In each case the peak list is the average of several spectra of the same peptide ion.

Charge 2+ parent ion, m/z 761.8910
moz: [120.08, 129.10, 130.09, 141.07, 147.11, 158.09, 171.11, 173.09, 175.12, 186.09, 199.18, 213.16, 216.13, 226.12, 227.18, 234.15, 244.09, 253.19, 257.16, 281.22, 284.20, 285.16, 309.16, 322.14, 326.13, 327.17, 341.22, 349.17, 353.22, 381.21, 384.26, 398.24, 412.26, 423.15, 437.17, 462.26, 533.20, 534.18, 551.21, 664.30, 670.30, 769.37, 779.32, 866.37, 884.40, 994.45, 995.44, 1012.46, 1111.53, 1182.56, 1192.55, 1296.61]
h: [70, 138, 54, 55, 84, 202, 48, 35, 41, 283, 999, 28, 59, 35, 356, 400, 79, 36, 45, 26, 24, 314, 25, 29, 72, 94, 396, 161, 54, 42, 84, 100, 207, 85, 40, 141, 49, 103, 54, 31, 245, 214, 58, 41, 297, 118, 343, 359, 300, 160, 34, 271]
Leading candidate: LINAVQDVY[+44.9851]LDSK, high
Mods: nitration on Y9
Calculated mass: 1521.7675 Da
Protein: Fructose-bisphosphate aldolase class 1 (fbaB, P0A991)
Position in protein: 334-346
Species: Escherichia coli
Order not fixed by the main ion series: none
Fragment matches: 129.10 y1-H2O, 130.09 y1-NH3, 147.11 y1, 158.09 internal-NA-CO, 171.11 internal-AV, 186.09 internal-NA, 199.18 a2, 216.13 y2-H2O, 227.18 b2, 234.15 y2, 244.09 internal-QD, 285.16 internal-NAV, 322.14 internal-Y[+44.9851]L, 341.22 b3, 349.17 y3, 384.26 a4, 398.24 internal-INAV, 412.26 b4, 423.15 internal-DVY[+44.9851], 437.17 internal-Y[+44.9851]LD, 462.26 y4, 551.21 internal-QDVY[+44.9851], 670.30 y5, 769.37 y6, 884.40 y7, 994.45 y8-H2O, 995.44 y8-NH3, 1012.46 y8, 1111.53 y9, 1182.56 y10, 1296.61 y11

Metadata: Sampled organism(s): Escherichia coli. Fragment ions were generated by HCD.